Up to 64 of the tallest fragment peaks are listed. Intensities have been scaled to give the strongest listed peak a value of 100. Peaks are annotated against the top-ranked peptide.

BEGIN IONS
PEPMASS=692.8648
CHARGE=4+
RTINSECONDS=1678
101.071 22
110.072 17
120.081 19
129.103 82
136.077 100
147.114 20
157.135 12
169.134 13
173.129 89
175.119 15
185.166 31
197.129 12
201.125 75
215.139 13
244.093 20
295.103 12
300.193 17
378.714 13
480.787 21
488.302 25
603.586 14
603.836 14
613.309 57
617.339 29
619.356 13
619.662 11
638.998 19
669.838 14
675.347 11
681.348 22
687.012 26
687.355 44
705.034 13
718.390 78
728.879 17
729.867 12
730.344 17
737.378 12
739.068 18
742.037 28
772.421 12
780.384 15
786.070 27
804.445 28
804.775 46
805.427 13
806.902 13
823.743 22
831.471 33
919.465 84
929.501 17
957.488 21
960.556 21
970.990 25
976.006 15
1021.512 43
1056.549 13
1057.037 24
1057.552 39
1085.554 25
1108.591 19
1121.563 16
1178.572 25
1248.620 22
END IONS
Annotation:
y1	147.114
y5	675.347
y12^2	669.838
y17^2	970.990
y18^2	1021.512
y18^3	681.348
y19^2	1057.037
y19^3	705.034
y21^2	1178.572
y22^3	823.743
b2	201.125
b3	300.193
y1-18	129.103
a2	173.129
imm Q	101.071
imm H	110.072
imm F	120.081
Candidate peptides:
1. TVVLDQATGEFRIPN[+0.9840]GSIGHRWEGK: 65%
Observed mass: 2767.430 Da

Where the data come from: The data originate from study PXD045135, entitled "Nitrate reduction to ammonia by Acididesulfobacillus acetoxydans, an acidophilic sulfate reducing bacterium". Organism(s): Acididesulfobacillus acetoxydans. Conditions of this sample: strain: DSM 29876; material: cells; medium: anoxic basal medium with glycerol and yeast extract; time: mid-exponential phase; treatment: nitrate as electron acceptor (20 mM nitrate). Peptides were generated by digestion with trypsin. Which instrument and fragmentation? Orbitrap Exploris 480 and HCD.